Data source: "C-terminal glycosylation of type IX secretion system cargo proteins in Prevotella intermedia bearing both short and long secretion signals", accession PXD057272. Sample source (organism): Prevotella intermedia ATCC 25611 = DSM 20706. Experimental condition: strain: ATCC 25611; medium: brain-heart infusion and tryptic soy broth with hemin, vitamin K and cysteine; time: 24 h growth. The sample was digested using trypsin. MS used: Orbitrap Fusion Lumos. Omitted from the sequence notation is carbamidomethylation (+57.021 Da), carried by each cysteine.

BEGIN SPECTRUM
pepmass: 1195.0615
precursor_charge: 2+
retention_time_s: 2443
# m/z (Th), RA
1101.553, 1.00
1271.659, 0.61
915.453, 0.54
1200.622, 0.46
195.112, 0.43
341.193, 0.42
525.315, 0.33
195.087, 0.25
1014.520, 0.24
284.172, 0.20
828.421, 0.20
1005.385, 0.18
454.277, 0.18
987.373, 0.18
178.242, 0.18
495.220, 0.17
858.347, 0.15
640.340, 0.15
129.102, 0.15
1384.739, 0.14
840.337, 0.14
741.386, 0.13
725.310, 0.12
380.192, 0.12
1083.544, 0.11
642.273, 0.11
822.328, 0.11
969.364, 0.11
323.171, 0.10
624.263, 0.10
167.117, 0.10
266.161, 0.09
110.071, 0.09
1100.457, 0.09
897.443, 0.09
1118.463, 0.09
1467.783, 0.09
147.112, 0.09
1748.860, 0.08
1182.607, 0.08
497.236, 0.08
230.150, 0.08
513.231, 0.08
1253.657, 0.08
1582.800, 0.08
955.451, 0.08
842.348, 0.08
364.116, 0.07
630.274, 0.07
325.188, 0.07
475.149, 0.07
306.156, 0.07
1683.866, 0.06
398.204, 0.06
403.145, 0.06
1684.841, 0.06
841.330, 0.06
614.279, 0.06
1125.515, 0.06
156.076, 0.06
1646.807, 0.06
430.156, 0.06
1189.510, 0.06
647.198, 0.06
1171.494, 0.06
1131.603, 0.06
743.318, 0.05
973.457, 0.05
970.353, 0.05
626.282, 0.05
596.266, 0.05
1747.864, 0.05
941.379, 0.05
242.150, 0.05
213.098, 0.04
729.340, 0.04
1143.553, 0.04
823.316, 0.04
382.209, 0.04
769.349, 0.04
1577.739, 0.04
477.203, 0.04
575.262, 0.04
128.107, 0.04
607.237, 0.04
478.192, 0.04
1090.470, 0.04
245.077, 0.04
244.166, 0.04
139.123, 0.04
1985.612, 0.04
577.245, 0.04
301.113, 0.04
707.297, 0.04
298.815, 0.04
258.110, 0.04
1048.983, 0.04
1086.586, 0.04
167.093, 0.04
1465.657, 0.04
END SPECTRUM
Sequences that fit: not identified
Neutral mass: 2388.108 Da